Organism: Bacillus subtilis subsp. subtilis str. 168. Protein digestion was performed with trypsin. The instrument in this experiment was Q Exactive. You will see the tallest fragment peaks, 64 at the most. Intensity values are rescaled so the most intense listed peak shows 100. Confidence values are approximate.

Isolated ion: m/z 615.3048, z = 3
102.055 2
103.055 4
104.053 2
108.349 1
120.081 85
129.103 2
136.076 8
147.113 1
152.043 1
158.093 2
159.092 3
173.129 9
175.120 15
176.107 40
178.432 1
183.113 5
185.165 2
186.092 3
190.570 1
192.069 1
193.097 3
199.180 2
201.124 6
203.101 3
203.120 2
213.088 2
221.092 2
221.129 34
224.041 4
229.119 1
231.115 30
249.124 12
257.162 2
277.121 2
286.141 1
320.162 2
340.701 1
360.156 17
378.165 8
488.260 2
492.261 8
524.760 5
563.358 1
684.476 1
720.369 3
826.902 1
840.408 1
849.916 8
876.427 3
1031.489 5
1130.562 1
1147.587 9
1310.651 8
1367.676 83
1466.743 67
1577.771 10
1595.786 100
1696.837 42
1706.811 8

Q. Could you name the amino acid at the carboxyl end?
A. R = arginine.

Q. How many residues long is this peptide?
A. A total of 16 residues.

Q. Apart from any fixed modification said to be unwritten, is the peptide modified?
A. None.

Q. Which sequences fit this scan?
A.
1) FTEVGYVGRDVESMVR | 99%

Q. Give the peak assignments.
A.
102.055,immonium E
104.053,immonium M
120.081,immonium F
136.076,immonium Y
158.093,y1-NH3
175.120,y1
193.097,internal-GY-CO
201.124,internal-EV-CO
203.120,y3++
221.092,internal-GY
221.129,a2
229.119,internal-EV
231.115,b2-H2O
249.124,b2
257.162,y2-NH3
286.141,internal-EVG
320.162,internal-VGY
360.156,b3-H2O
378.165,b3
492.261,y4
524.760,y9++
720.369,y6
840.408,y15-NH3++
1031.489,y9-NH3
1130.562,y10-NH3
1147.587,y10
1310.651,y11
1367.676,y12
1466.743,y13
1577.771,y14-H2O
1595.786,y14
1696.837,y15

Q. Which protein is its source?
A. ATP-dependent protease ATPase subunit ClpY (clpY, P39778), residues 88 to 103.